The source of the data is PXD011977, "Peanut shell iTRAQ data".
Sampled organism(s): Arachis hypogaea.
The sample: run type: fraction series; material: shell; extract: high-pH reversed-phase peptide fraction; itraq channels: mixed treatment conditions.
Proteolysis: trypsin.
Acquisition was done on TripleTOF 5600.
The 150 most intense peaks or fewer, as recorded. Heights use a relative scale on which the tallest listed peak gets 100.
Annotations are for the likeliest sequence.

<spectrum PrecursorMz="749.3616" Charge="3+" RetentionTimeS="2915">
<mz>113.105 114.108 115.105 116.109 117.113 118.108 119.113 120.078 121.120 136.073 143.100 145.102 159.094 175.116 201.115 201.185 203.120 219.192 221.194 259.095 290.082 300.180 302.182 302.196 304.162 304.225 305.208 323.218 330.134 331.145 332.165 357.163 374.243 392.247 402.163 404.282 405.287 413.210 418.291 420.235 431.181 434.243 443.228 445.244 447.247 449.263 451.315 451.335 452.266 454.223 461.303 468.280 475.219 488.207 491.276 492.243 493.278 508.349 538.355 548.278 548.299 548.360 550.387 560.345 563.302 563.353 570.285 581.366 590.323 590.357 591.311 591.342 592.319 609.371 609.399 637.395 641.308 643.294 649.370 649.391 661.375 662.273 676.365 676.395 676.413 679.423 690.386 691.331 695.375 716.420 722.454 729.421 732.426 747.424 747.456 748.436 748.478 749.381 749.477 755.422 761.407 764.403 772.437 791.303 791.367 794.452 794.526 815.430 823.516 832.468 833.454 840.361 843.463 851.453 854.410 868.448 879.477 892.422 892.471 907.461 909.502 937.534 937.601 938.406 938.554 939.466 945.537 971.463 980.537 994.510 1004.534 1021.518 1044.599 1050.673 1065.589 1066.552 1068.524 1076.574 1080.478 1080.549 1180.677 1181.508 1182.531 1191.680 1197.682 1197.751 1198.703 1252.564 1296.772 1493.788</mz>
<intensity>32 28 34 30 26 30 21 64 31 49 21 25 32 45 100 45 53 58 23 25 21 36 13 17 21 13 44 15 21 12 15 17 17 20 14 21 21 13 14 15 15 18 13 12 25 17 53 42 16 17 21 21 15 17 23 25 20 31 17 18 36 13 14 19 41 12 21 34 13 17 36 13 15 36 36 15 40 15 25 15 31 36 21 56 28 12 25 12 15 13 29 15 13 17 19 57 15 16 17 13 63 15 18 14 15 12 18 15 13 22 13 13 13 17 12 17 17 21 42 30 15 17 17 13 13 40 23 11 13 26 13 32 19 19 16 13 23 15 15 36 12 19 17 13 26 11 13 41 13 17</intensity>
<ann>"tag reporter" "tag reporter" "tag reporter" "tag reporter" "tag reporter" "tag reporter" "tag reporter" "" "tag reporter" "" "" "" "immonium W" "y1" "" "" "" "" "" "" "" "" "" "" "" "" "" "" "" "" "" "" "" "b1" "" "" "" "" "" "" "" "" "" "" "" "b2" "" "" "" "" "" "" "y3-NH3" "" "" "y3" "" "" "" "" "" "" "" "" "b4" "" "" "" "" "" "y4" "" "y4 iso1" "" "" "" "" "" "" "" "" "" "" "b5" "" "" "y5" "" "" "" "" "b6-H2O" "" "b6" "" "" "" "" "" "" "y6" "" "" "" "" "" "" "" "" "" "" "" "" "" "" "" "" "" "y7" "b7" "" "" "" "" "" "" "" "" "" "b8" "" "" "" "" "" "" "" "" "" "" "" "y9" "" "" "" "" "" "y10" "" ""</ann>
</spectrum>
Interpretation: [iTRAQ8plex]-SGGGIAC[Carbamidomethyl]SAC[Carbamidomethyl]EMAVVWMR (almost certain, 99%)
Calculated mass: 2245.0419 Da; Precursor mass error: +9.4 ppm; Explained intensity: 23%; Bonds covered: 14 of 17; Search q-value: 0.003; Protein: Aspartic proteinase (Ahy_A01g000771, A0A445EL42); Protein positions: 424-441; Cleavage: one end was not made by the enzyme; Order taken from the database: C10-E11, W16-M17